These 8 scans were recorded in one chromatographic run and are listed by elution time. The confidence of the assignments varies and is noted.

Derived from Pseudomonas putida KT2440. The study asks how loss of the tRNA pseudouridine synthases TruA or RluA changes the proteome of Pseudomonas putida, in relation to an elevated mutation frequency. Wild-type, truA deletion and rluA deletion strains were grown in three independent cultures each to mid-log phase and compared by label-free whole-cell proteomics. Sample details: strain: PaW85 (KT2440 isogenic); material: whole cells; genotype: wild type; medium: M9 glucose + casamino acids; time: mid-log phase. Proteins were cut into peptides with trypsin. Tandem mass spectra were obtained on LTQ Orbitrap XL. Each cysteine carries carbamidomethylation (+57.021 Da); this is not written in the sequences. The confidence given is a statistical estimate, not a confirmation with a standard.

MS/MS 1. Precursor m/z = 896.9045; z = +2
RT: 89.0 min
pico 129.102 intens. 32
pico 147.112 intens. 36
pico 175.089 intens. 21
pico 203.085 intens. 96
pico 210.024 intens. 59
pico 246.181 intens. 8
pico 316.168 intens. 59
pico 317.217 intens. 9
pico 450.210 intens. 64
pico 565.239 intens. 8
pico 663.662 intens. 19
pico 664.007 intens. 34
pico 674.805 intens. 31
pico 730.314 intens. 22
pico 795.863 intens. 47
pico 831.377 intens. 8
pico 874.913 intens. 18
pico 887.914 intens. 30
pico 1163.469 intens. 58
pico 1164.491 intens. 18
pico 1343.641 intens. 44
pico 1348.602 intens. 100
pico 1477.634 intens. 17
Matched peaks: 147.11 -> y1 +K, 246.18 -> y2 +V, 317.22 -> y3 +A, 1348.60 -> y13, 674.81 -> y13++, 1477.63 -> y14 +E, 795.86 -> y15++ +L, 831.38 -> y16++ +A, 203.09 -> b2 +MA, 316.17 -> b3 +L, 129.10 -> y1-H2O, 730.31 -> y14-H2O++, 175.09 -> a2
Hits:
  MALEGKDDN[Ammonia-loss]EMGTTAVK [0.65]

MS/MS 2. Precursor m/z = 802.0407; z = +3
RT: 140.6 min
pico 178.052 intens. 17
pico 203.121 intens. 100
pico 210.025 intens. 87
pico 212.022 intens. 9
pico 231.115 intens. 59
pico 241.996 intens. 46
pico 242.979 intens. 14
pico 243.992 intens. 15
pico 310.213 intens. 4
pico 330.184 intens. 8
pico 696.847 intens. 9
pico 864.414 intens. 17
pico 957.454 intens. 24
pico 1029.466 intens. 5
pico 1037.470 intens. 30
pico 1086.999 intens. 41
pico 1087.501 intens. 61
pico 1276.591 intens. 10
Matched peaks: 1276.59 -> y10, 864.41 -> y15++, 957.45 -> y16++ +W, 1037.47 -> y17++ +C, 1087.00 -> y18++ +V, 231.12 -> b2 +MV, 330.18 -> b3 +V, 203.12 -> a2, 1087.50 -> y18++ iso1
Hits:
  MVVCWGGHSISTEEYQYTKK at M+1 [0.90]
Calculated mass: 2402.1035 Da
Source protein: AMP nucleosidase (PP_3662, Q88GQ6)
Taxon: Pseudomonas putida

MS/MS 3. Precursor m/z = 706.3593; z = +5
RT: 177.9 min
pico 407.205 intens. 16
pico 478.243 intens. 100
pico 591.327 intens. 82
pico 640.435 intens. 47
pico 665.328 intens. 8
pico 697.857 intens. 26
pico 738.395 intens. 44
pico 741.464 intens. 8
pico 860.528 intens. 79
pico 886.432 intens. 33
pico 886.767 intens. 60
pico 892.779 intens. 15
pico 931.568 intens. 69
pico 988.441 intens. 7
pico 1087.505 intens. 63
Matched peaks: 407.21 -> y3 +TMR, 478.24 -> y4 +A, 591.33 -> y5 +L, 738.40 -> y6 +F
Hits:
  QAQWFIN[Deamidated]GQKDEGLRPQHIQAGGDLFLATMR at M+1 [0.40]
  QAQWFINGQKDEGLRPQHIQAGGDLFLATMR at M+2 [0.05]
  QAQWFINGQKDEGLRPQHIQ[Deamidated]AGGDLFLATMR at M+1 [0.05]

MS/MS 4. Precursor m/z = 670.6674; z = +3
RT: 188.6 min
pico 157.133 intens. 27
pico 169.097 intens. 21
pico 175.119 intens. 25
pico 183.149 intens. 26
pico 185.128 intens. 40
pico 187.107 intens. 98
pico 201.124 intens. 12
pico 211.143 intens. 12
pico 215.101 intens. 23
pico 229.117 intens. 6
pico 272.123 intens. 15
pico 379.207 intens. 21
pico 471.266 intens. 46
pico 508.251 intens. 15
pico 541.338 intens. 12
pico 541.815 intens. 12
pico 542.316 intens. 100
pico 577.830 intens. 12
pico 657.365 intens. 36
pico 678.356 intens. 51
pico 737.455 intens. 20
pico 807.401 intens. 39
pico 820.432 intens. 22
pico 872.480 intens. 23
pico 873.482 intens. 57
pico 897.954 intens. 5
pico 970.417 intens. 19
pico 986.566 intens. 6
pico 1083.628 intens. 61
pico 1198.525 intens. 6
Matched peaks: 175.12 -> y1 +R, 970.42 -> y8, 1198.53 -> y10 +EV, 897.95 -> y16++, 215.10 -> b2 +DV, 272.12 -> b3 +G, 187.11 -> a2
Hits:
  DVGLDVLVEVHDGDELER at M+1 [0.80]

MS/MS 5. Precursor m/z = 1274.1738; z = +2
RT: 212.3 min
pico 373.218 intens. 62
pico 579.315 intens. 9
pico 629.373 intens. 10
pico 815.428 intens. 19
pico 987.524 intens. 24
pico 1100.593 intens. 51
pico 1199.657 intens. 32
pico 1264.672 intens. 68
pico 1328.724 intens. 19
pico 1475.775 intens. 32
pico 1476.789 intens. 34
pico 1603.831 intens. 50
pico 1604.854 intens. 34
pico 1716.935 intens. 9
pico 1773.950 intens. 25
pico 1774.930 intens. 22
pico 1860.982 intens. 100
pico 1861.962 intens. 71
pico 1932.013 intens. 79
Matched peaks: 373.22 -> y3 +PTR, 629.37 -> y6 +GAK, 815.43 -> y8 +GE, 987.52 -> y10 +TA, 1100.59 -> y11 +L, 1199.66 -> y12 +V, 1328.72 -> y13 +E, 1475.78 -> y14 +F, 1603.83 -> y15 +Q, 1716.94 -> y16 +L, 1773.95 -> y17 +G, 1860.98 -> y18 +S, 1932.01 -> y19 +A, 1264.67 -> precursor-H2O++, 1476.79 -> y14 iso1
Hits:
  EGITTLASGLQFEVLTAGEGAKPTR at M+1 [0.99]
Calculated mass: 2545.3388 Da
Source protein: Peptidyl-prolyl cis-trans isomerase (fklB-I, Q88Q14)
Taxon: Pseudomonas putida

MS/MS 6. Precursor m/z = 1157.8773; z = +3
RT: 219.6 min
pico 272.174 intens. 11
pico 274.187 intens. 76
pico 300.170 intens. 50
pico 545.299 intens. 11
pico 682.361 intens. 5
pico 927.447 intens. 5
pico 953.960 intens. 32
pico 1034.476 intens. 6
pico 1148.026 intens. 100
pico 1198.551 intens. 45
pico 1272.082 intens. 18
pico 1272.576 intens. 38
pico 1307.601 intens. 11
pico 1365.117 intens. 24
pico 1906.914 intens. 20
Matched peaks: 274.19 -> y2 +VR, 545.30 -> y5 +GVD, 682.36 -> y6 +H, 1906.91 -> y18, 953.96 -> y18++, 1148.03 -> y21++ +PMC, 1198.55 -> y22++ +T, 1272.08 -> y23++ +F, 1307.60 -> y24++ +A, 300.17 -> b2 +LW, 927.45 -> b8, 272.17 -> a2, 1272.58 -> y23++ iso1
Hits:
  LWVDDLNAFTPMCPGADATAAQQWQHGVDVR at M+2 [0.80]
  LWVDDLN[Deamidated]AFTPMCPGADATAAQQWQHGVDVR at M+1 [0.05]
Source protein: Protein-arginine rhamnosyltransferase (earP, Q88LS1)
Taxon: Pseudomonas putida

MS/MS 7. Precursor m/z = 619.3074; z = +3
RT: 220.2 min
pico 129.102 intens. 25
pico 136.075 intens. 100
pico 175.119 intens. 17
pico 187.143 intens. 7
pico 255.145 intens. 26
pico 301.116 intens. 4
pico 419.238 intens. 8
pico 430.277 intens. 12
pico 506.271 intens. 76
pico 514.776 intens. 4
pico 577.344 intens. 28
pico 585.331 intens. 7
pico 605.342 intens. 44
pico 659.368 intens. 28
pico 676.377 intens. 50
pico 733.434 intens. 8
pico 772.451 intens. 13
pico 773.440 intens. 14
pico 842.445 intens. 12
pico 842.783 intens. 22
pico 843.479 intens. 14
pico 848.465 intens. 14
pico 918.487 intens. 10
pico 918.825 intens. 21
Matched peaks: 175.12 -> y1 +R, 430.28 -> y4 +AIA, 577.34 -> y5 +F, 733.43 -> y7 +GV, 848.47 -> y8 +D, 136.08 -> imm(Y)
Hits:
  VYDDQAALMDGVFAIAR at M+1 [0.90]
Calculated mass: 1853.8982 Da
Source protein: Enoyl-CoA hydratase/isomerase family protein (PP_4030, Q88FQ7)
Taxon: Pseudomonas putida

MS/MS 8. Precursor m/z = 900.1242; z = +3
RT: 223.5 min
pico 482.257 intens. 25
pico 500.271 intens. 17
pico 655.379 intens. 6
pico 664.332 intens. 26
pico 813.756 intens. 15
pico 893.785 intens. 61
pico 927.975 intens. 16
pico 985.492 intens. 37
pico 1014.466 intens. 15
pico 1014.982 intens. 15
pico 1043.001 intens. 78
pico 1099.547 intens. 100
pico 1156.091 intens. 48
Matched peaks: 655.38 -> y11++, 927.98 -> y16++, 985.49 -> y17++ +D, 1043.00 -> y18++ +D, 1099.55 -> y19++ +L, 1156.09 -> y20++ +L, 813.76 -> y21+++ +K, 500.27 -> b4, 482.26 -> b4-H2O, 893.79 -> precursor-H2O+++
Hits:
  EEKLLDDAMLDDILRPENMIAPR at M+1 [0.90]
Calculated mass: 2696.3513 Da
Source protein: Aspartate ammonia-lyase (aspA, Q88C45)
Taxon: Pseudomonas putida